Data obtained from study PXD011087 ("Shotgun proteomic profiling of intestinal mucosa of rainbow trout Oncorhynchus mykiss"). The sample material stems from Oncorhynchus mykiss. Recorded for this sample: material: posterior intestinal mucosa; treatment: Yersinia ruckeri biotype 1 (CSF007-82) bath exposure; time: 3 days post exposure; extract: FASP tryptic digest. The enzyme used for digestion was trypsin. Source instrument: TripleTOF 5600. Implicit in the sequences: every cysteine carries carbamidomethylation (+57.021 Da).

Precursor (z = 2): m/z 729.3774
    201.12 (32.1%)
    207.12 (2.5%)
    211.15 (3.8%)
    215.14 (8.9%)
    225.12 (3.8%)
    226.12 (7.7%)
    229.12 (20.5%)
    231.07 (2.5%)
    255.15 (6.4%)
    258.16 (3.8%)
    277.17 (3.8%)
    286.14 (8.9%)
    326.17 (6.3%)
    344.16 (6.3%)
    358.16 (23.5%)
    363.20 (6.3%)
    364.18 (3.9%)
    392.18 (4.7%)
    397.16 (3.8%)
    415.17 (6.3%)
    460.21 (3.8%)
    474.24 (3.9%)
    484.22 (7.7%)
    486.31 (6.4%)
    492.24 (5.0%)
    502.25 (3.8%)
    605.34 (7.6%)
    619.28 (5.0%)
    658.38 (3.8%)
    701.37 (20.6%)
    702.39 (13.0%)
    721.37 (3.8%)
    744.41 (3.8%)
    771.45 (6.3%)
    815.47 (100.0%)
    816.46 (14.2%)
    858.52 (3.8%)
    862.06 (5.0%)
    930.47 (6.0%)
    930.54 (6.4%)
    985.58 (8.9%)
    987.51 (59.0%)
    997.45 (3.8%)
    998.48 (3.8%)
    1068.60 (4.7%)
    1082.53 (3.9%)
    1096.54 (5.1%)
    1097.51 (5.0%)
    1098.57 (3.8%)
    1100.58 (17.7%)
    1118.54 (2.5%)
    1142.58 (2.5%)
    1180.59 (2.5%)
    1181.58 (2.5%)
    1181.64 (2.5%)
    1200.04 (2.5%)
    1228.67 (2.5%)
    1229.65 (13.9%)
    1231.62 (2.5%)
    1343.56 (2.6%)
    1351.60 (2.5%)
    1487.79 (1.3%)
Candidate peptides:
1) DIEIGDPLLESTR (very high, 99%)
Mods: none
Elemental formula: C62H104N16O24
Mass error: -0.5 ppm
Matched intensity: 54%
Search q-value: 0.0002
What each peak is: 201.12 a2, 211.15 internal PL, 229.12 b2, 258.16 y2-H2O, 326.17 internal DPL, 358.16 b3, 363.20 y3, 492.24 y4, 605.34 y5, 815.47 y7, 987.51 y9, 1100.58 y10, 1229.65 y11